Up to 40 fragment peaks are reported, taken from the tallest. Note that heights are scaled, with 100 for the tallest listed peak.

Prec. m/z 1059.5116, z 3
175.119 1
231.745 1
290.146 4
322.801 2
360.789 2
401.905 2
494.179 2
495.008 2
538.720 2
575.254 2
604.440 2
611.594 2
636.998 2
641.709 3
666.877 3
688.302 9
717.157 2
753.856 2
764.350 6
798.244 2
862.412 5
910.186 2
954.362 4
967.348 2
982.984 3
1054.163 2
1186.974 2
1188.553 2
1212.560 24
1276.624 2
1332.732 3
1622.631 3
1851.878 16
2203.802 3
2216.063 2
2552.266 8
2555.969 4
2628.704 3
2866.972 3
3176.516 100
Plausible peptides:
  [-17.0265]-QTQFHGSEGRPTAFPVQLPENALPWDDR - 0.90
Modifications: cyclisation to pyroglutamate on the N-terminus | Monoisotopic mass: 3175.5112 Da | Error: +0.6 ppm | Share of listed intensity explained: 73% | Backbone bonds with an ion: 8 of 27 | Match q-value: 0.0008 | Organism: Mus musculus | Precursor neutral mass: 3175.513 Da | Order not shown by the fragments: Q1-H5, G6-F14, P15-V16, P19-L23, P24-D26
Annotation: 3176.516 = p; 1212.560 = y10; 1851.878 = b17; 688.302 = y5; 2552.266 = y23; 764.350 = b14^2+; 862.412 = b16^2+; 290.146 = y2; 982.984 = b18^2+; 1276.624 = y23^2+; 175.119 = y1

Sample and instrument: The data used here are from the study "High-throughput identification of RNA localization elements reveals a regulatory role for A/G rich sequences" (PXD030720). Source organism: Mus musculus. Digested with trypsin. For these measurements the instrument was Q Exactive HF. Fragment peaks have been charge-reduced to 1+ wherever their charge could be determined.